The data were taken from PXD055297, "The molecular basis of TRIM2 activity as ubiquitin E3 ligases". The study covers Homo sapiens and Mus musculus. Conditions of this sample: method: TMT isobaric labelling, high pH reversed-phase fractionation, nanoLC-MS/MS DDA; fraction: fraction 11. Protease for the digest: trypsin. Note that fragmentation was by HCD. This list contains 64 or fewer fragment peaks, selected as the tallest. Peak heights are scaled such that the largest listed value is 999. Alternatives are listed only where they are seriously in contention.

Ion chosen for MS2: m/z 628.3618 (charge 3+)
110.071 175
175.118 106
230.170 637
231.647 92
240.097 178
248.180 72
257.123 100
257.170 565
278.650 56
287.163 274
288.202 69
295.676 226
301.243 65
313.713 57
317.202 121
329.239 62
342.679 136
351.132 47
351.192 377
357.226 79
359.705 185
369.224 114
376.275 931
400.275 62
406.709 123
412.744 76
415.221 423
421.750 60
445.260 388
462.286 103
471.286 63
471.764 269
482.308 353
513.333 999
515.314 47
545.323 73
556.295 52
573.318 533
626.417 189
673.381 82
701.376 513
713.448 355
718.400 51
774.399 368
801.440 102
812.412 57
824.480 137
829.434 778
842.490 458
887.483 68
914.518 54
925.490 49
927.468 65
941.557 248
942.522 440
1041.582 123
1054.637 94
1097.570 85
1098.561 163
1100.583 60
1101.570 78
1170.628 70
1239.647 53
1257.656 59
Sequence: [TMT6plex]-SQQQQLVESLHK[TMT6plex] - 99%
Modified residues: a TMT 6/10/11-plex tag on the N-terminus and a TMT 6/10/11-plex tag on K12; Calculated mass: 1882.0678 Da; Share of listed intensity explained: 67%; Backbone bonds with an ion: 11 of 11
Peaks accounted for: immonium H at 110.07, cleaved tag at 230.17, internal-QQ at 257.12, y2^2 at 257.17, y3^2 at 313.71, b1 at 317.20, y4^2 at 357.23, y1 at 376.28, y5-H2O^2 at 412.74, y5^2 at 421.75, b2 at 445.26, y6^2 at 471.29, y2 at 513.33, a3 at 545.32, b3-NH3 at 556.30, b3 at 573.32, y3 at 626.42, a4 at 673.38, b4 at 701.38, y4 at 713.45, a5 at 801.44, b5-NH3 at 812.41, y5-H2O at 824.48, b5 at 829.43, y5 at 842.49, a6 at 914.52, b6-NH3 at 925.49, y6 at 941.56, b6 at 942.52, b7 at 1041.58, y7 at 1054.64, b8 at 1170.63, b9-H2O at 1239.65, b9 at 1257.66